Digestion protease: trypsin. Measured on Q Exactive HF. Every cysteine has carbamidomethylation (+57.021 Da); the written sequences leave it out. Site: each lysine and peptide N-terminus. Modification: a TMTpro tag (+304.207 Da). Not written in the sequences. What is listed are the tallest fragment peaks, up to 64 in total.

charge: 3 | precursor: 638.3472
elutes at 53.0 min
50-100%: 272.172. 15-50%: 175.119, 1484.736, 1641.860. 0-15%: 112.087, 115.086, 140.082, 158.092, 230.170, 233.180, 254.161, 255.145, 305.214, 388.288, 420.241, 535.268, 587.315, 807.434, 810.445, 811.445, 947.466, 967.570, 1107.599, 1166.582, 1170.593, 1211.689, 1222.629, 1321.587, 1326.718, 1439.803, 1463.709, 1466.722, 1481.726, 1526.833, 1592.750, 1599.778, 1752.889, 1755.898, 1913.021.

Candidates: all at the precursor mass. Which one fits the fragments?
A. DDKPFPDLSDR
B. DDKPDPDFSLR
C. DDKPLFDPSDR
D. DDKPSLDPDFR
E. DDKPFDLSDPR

E, DDKPFDLSDPR. A count of matched b and y ions gives 5 for A, 4 for B, 5 for C, 4 for D and 11 for E.

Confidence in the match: very strong, 99%
Peak labels:
* 175.119 = y1 +R
* 272.172 = y2 +P
* 587.315 = y5 +LSD
* 420.241 = b1 +D
* 535.268 = b2 +D
* 967.570 = b3 +K
* 1211.689 = b5 +PF
* 1326.718 = b6 +D
* 1439.803 = b7 +L
* 1526.833 = b8 +S
* 1641.860 = b9 +D
* 158.092 = y1-NH3
* 254.161 = y2-H2O
* 255.145 = y2-NH3
* 1913.021 = p
* 112.087 = imm(R-NH3)
* 305.214 = cleaved tag